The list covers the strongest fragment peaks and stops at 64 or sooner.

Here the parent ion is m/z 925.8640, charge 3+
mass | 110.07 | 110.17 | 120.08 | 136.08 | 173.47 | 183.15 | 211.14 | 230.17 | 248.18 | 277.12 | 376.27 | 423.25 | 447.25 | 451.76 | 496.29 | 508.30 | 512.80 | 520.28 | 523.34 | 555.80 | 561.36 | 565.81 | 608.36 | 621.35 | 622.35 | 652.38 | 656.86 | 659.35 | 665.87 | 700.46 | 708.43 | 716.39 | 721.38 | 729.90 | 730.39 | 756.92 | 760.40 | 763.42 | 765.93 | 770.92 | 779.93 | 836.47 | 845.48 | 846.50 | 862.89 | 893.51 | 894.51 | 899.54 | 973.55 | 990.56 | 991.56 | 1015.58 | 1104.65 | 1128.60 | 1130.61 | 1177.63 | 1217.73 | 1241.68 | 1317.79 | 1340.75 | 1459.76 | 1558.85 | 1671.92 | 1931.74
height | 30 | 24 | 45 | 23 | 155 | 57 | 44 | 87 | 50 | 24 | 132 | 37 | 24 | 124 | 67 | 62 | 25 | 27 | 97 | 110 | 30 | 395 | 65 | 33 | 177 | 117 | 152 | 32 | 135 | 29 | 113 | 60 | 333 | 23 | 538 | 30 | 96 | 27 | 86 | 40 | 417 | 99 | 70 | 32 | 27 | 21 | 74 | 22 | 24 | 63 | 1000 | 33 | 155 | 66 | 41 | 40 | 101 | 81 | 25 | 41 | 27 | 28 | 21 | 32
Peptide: (+229.16)-FIAFHGLDLSEVLLPLEEFK(+229.16)
Conf.: firm
Molecular formula: C128[13C]8H209N25[15N]2O34; Monoisotopic mass: 2774.5664 Da; Cleavages seen: 16 of 19; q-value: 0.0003; Precursor neutral mass: 2774.570 Da; Residues the ladder does not order: F1-A3, L16-E17
Peak labels: immonium H 110.07; immonium F 120.08; int LP-CO 183.15; int LP 211.14; whole tag 230.17; int EF 277.12; y1 376.27; b5^2 423.25; b6^2 451.76; y6^2 496.29; b7^2 508.30; y2 523.34; b3 561.36; b8^2 565.81; b9^2 622.35; y3 652.38; b10-H2O^2 656.86; b10^2 665.87; b4 708.43; b11-H2O^2 721.38; b11^2 730.39; y4-H2O 763.42; b12-H2O^2 770.92; b12^2 779.93; b13^2 836.47; b5 845.48; y5 894.51; y6-H2O 973.55; y6 991.56; b7 1015.58; y7 1104.65; b8 1130.61; y8 1217.73; b11 1459.76; b12 1558.85; b13 1671.92

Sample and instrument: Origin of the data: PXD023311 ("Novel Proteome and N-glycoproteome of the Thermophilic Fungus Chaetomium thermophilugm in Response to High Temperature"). Sample species: Thermochaetoides thermophila. The proteins had been digested by trypsin. Spectra from Q Exactive Plus, fragmentation method HCD.